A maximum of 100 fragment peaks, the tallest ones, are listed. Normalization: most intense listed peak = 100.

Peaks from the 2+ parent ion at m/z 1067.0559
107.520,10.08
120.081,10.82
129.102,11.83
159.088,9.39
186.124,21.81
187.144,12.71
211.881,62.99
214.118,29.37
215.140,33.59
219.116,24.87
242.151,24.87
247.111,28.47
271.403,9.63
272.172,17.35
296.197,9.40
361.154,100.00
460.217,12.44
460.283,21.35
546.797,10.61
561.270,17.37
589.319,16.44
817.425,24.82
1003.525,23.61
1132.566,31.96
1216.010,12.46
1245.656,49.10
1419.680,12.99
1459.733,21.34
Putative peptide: NVM(ox)VTLDVLESVIDEAIEK, 99%
Modified residues: oxidation on M3 | Formula: C92H157N21O34S | Precursor mass error: +2.3 ppm | Bonds covered: 11 of 18 | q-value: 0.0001 | Precursor neutral mass: 2132.097 Da | Residues whose order the peaks leave open: N1-V2, D7-V8, S11-V12, I13-D14, A16-K19
Fragment assignments:
ion	m/z
y4	460.283
y5	589.319
y7	817.425
y9	1003.525
y10	1132.566
y11	1245.656
y13	1459.733
b2	214.118
b3	361.154
b4	460.217
b5	561.270
y1-H2O	129.102
a2	186.124
int(TL-CO)	187.144
int(TL)	215.140
int(VM(ox)-CO)	219.116
int(VM(ox))	247.111

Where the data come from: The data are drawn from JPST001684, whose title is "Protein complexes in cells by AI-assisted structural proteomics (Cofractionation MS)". Species sampled: Bacillus subtilis subsp. subtilis str. 168. Recorded for this sample: strain: 168. The peptides come from proteins digested with trypsin. These spectra were measured on Q Exactive.